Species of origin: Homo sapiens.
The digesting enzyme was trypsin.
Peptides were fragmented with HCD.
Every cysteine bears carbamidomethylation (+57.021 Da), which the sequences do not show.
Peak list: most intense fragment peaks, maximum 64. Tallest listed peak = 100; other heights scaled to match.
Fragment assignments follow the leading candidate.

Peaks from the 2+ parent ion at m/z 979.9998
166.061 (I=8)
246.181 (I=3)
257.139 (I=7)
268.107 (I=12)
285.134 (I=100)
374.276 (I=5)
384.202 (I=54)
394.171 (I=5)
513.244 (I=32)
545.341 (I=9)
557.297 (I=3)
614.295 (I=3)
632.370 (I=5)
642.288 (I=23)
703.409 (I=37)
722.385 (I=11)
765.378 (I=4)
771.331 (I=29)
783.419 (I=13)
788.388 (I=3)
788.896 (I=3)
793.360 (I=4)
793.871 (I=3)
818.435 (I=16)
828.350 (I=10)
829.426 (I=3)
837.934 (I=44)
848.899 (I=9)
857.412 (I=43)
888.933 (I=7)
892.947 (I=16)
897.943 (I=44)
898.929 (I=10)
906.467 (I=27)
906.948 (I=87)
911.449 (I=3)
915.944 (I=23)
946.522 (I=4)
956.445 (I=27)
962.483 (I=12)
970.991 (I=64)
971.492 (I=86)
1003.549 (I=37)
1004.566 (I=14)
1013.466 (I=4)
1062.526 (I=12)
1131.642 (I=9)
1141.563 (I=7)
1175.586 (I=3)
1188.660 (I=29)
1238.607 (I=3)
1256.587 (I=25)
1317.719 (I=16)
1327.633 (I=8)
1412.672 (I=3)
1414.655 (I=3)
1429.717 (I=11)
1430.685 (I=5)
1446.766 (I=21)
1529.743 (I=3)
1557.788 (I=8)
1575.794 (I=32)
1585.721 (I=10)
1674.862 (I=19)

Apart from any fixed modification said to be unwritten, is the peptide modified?
No reportable modification.

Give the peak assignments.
[(285.134, "b2"), (906.948, "b17^2+"), (971.492, "p-NH3^2+"), (970.991, "p-H2O^2+"), (384.202, "b3"), (897.943, "b17-H2O^2+"), (837.934, "y16^2+"), (857.412, "b16^2+"), (1003.549, "y10"), (703.409, "y7"), (513.244, "b4"), (1575.794, "y15"), (771.331, "b6"), (1188.660, "y12"), (956.445, "b8"), (906.467, "y17^2+"), (1256.587, "b11"), (642.288, "b5"), (1446.766, "y14"), (1674.862, "y16"), (818.435, "y8"), (1317.719, "y13"), (1429.717, "y14-NH3"), (828.350, "b7"), (1585.721, "b15"), (1131.642, "y11"), (848.899, "b16-NH3^2+"), (545.341, "y5"), (1557.788, "y15-H2O"), (1327.633, "b12"), (1141.563, "b10"), (257.139, "a2"), (374.276, "y3"), (632.370, "y6"), (946.522, "y9"), (793.360, "b15^2+"), (1013.466, "b9"), (1414.655, "b13"), (246.181, "y2"), (829.426, "y16-NH3^2+"), (614.295, "a5")]

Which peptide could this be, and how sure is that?
FHVEEEGKGKDASGNKVK
How sure: very high, 99%
Could also be: none in contention

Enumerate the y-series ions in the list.
y2, y3, y5, y6, y7, y8, y9, y10, y11, y12, y13, y14, y15, y16 and y17.

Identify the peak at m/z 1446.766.
Identity of m/z 1446.766: y14 - the last 14 residues (EEGKGKDASGNKVK), charge 1+.

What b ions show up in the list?
b2, b3, b4, b5, b6, b7, b8, b9, b10, b11, b12, b13, b15, b16 and b17.